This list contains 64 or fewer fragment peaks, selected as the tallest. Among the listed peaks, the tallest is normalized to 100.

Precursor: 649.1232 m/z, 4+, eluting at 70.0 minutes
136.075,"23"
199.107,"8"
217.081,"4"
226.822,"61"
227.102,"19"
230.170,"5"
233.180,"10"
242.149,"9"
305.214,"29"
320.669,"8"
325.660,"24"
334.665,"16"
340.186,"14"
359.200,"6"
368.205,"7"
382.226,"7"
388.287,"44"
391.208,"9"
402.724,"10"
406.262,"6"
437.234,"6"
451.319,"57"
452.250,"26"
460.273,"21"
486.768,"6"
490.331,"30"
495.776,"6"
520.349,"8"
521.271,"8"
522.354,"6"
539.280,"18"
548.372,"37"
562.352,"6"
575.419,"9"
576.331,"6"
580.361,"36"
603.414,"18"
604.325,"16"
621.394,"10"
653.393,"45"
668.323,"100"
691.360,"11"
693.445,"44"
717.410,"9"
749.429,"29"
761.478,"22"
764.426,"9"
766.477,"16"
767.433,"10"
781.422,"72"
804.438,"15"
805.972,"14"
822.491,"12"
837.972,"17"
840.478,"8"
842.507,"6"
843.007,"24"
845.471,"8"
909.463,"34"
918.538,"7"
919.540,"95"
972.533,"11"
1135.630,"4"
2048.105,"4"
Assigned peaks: 136.075: Imm-Y | 199.107: PE-CO internal | 217.081: SE internal | 227.102: PE internal | 242.149: LQ internal | 305.214: whole tag | 340.186: IPE internal | 451.319: y1 | 452.250: b1 | 460.273: y5 2+ | 490.331: GK[TMTpro] internal | 521.271: b2-H2O | 539.280: b2 | 562.352: y2-H2O | 580.361: y2 | 603.414: GK[TMTpro]I internal | 604.325: b3-CH4SO | 653.393: YGK[TMTpro] internal | 668.323: b3 | 693.445: y3 | 717.410: b4-CH4SO | 761.478: y8 2+ | 766.477: YGK[TMTpro]I internal | 822.491: y4 | 837.972: b9 2+ | 843.007: y9 2+ | 845.471: b5-CH4SO | 909.463: b5 | 919.540: y5
Possible peptides:
- [TMTpro]-M[Oxidation]SELQYGK[TMTpro]IPELEK[TMTpro] 0.99
Mods: a TMTpro tag on the N-terminus, oxidation on M1, a TMTpro tag on K8 and a TMTpro tag on K14

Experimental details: Peptides were generated by digestion with trypsin. The mass spectrometer was Orbitrap Fusion Lumos.